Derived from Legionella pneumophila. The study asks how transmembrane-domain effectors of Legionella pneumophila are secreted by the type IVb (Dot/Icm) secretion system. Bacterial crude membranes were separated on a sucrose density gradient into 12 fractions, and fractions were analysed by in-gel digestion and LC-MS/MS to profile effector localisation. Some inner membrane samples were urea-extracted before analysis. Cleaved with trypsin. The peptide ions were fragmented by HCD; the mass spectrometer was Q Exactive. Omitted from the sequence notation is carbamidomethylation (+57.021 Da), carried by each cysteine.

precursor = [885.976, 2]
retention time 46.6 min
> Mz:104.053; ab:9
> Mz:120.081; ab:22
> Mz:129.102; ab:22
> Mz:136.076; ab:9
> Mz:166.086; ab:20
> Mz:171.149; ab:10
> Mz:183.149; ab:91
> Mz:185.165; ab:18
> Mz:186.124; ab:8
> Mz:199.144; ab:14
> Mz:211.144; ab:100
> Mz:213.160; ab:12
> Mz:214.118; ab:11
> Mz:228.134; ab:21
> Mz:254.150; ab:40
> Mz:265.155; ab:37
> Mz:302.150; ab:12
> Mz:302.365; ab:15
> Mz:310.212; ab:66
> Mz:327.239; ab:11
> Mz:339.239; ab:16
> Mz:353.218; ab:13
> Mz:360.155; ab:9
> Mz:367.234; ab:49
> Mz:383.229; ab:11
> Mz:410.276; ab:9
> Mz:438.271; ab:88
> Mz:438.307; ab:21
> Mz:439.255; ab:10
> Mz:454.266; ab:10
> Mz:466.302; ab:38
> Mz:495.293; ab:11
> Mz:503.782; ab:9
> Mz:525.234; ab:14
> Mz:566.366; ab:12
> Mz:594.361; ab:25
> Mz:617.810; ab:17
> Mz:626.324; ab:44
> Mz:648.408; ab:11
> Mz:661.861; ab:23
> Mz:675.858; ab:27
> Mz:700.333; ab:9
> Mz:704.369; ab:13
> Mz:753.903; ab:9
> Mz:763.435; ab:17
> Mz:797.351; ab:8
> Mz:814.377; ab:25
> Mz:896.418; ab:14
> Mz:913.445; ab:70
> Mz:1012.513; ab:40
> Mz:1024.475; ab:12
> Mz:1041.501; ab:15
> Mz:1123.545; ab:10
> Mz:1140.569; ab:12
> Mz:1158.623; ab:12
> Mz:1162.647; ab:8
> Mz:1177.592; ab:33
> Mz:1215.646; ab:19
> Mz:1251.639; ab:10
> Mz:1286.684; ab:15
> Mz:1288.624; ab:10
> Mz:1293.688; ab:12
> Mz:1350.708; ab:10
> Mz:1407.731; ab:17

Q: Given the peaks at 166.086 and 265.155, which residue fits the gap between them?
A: Gap: 99.069 | Match: valine (V) | Residue mass: 99.068

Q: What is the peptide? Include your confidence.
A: GVPIVQPLDKDMNVVF
Match probability: 0.99

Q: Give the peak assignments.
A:
438.271 internal PIVQ
310.212 internal VPI
367.234 b4
254.150 b3
466.302 b5
265.155 y2
1177.592 y10
594.361 b6
129.102 a2
120.081 imm(F)
438.307 a5
166.086 y1
1407.731 b13
339.239 a4
704.369 b13++
1293.688 b12
566.366 a6
648.408 internal PIVQPL
454.266 internal PLDK
1288.624 y11-NH3
104.053 imm(M)
753.903 b14++
700.333 internal PLDKDM
1162.647 b11

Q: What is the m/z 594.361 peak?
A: You are looking at b6 at m/z 594.361, which corresponds to the first 6 residues (GVPIVQ), charge 1+.

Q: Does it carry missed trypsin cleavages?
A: Yes; the enzyme missed 1, after K10.

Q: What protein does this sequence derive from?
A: DUF1189 family protein (O6C86_07985, A0AAP3MBN8), residues 171 to 186; the same sequence is also encoded elsewhere (other genes: 1).